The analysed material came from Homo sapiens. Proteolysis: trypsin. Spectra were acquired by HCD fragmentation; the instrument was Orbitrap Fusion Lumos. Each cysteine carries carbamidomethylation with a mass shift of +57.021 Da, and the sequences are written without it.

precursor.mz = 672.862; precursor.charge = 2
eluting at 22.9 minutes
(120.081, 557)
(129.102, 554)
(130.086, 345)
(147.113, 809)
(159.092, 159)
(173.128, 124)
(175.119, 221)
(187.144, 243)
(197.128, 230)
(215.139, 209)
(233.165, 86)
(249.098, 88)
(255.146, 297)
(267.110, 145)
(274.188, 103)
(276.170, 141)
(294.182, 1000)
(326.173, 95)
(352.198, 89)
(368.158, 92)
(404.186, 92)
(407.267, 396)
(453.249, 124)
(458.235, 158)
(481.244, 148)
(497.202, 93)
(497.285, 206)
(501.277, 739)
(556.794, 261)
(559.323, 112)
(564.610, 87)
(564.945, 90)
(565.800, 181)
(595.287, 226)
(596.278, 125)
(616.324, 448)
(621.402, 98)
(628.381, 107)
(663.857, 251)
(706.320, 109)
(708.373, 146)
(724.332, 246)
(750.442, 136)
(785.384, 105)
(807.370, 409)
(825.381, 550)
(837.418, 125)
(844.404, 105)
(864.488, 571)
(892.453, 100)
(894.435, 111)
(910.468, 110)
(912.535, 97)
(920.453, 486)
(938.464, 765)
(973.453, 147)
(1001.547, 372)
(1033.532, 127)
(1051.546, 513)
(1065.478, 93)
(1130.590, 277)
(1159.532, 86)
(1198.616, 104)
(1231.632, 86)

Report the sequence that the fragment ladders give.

From precursor m/z 672.862 and charge 2+, the neutral mass comes to 1343.709 Da.

y series, C-terminal end first, starting from the mass of water plus a proton (19.018):
y1 147.113: +128.095 = K
y2 294.182: +147.069 = F
y3 407.267: +113.085 = L/I
y5 621.402: +214.135 = a mass that would fit L/I + T
y6 750.442: +129.040 = E
y7 864.488: +114.046 = N
y8 1001.547: +137.059 = H
y9 1130.590: +129.043 = E
y10 1231.632: +101.042 = T
The last y ion falls 113.08 short of MH+, which corresponds to L/I

b series, N-terminal end first, starting from the mass of a proton (1.007):
b2 215.139: +214.132 = a mass that would fit L/I + T
b4 481.244: +266.105 = a mass that would fit E + H
b5 595.287: +114.043 = N
b6 724.332: +129.045 = E
b7 825.381: +101.049 = T
b8 938.464: +113.083 = L/I
b9 1051.546: +113.082 = L/I
b10 1198.616: +147.070 = F
Subtract the last b ion from the whole peptide (MH+, less water): 128.09 = K

The peptide that matches is LTEHNETILFK, with a calculated mass of 1343.709 Da. The ladders do not distinguish L from I.

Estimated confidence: very strong, 99%
Assignments:
294.182: y2
147.113: y1
938.464: b8
501.277: y8²⁺
864.488: y7
120.081: imm. F
129.102: y1-H2O
825.381: b7
1051.546: b9
920.453: b8-H2O
616.324: y10²⁺
807.370: b7-H2O
407.267: y3
1001.547: y8
130.086: y1-NH3
1130.590: y9
556.794: y9-H2O²⁺
663.857: precursor-H2O²⁺
724.332: b6
187.144: a2
197.128: b2-H2O
595.287: b5
215.139: b2
565.800: y9²⁺
481.244: b4
267.110: int(EH)
276.170: y2-H2O
750.442: y6
1033.532: b9-H2O
453.249: a4
910.468: a8
706.320: b6-H2O
1198.616: b10
621.402: y5
326.173: b3-H2O
404.186: b7-H2O²⁺
368.158: int(TEH)
249.098: int(EH-H2O)
1231.632: y10